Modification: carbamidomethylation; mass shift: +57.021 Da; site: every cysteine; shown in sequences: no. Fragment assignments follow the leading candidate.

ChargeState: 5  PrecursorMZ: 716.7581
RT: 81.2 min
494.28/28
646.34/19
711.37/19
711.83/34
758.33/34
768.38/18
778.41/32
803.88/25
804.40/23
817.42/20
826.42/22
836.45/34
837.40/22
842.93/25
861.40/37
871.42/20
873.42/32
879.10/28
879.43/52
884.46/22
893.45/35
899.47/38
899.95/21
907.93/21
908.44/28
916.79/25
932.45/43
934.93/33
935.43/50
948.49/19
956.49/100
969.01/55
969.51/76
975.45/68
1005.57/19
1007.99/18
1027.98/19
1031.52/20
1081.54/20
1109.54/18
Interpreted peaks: y8 at 975.45, y11^2 at 711.83, y13^2 at 803.88, y14^2 at 861.40, y15^2 at 934.93, y15^2 13C at 935.43
Peptide call: ETQVLGKEELQALSGQFDAIYFHPSTFHCAR (60%)
Measured neutral mass: 3578.754 Da

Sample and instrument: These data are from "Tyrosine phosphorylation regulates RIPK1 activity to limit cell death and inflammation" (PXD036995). The sample was taken from Homo sapiens. Enzyme: trypsin. Spectra were recorded on Orbitrap Fusion using HCD fragmentation.